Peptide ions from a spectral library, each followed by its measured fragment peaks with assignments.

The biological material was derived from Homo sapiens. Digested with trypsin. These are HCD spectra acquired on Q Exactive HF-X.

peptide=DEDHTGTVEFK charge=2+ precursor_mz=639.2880
100.008 10
110.072 34 immonium H
120.081 51 immonium F
121.184 8
129.102 64 y1-H2O
130.086 29 y1-NH3
136.076 56
143.746 8
147.113 73 y1
172.039 7
178.506 9
217.082 21 a2
245.077 15 b2
249.123 9
253.094 16 int(DH)
276.171 16 y2-H2O
294.181 100 y2
299.139 40
303.099 20
303.120 43
307.965 9
365.998 9
405.213 21 y3-H2O
407.048 10
450.734 26 y8-H2O++
459.739 14 y8++
469.168 24 a4
474.256 31
487.672 8
497.164 27 b4
517.252 14 y9++
598.211 16 b5
625.294 13
630.278 21 precursor-H2O++
676.701 9
680.362 26 y6
738.268 23 b7-H2O
756.277 18 b7
781.410 49 y7
837.338 20 b8-H2O
855.348 16 b8
909.625 9
952.466 21
966.379 14 b9-H2O
968.360 10
984.390 47 b9
1078.453 11
1167.690 10
Reliability: very strong

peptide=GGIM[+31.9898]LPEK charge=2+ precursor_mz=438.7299
101.421 5
115.050 9 b2
118.551 5
120.081 19
129.102 23 y1-H2O
130.086 15 y1-NH3
136.076 56
142.271 5
143.118 33
147.113 19 y1
157.039 6
158.092 9
171.113 8
173.128 15
175.119 37
188.342 6
199.107 9
200.140 8 a3
210.610 5
221.129 49
221.932 6
227.103 30
228.134 15 b3
235.144 18
237.124 6
238.082 9
246.156 19
249.125 20
251.177 6
255.145 6
258.145 17 y2-H2O
276.156 13 y2
277.122 33
303.118 34
313.651 6
334.142 8 int(GIM[+31.9898])
337.188 8
355.197 9 y3-H2O
359.239 23
371.393 6
373.208 100 y3
391.165 7 b4
395.204 8
405.411 5
409.220 8
477.593 5
486.292 19 y4
499.298 14
521.284 5
528.170 6
591.287 7
623.263 21
628.342 45
647.262 6
649.322 77 y5
675.386 7
693.124 6
762.403 8 y6
875.567 7
Reliability: strong

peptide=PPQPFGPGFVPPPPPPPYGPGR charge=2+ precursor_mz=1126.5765
101.071 5 immonium Q
102.481 3
112.487 3
125.680 3
126.055 8
167.118 3 a2
195.113 4 b2
211.141 4
226.119 6 int(PQ)
257.642 4
266.436 4
279.023 4
303.104 20
303.125 7
305.161 7 b3-H2O
323.172 24 b3
331.176 4
336.447 4
393.750 4
411.061 5
416.855 4
429.160 4
447.962 4
482.738 4
567.295 7 b5
575.299 5
603.292 6 int(PFGPGF)
614.828 10 y12++
624.315 7 b6
674.365 6
702.362 11
743.383 5 y7
840.436 8 y8
897.456 7 a9
925.454 11 b9
927.473 6
937.481 11 y9
996.526 11 a10
1017.509 6 y10-NH3
1024.527 22 b10
1034.539 13 y10
1117.580 5 precursor-H2O++
1122.579 4
1131.592 11 y11
1228.647 100 y12
1228.891 5
1327.720 6 y13
1628.871 9 y16
1685.860 6 y17
1872.223 4
1929.991 10 y19
Reliability: strong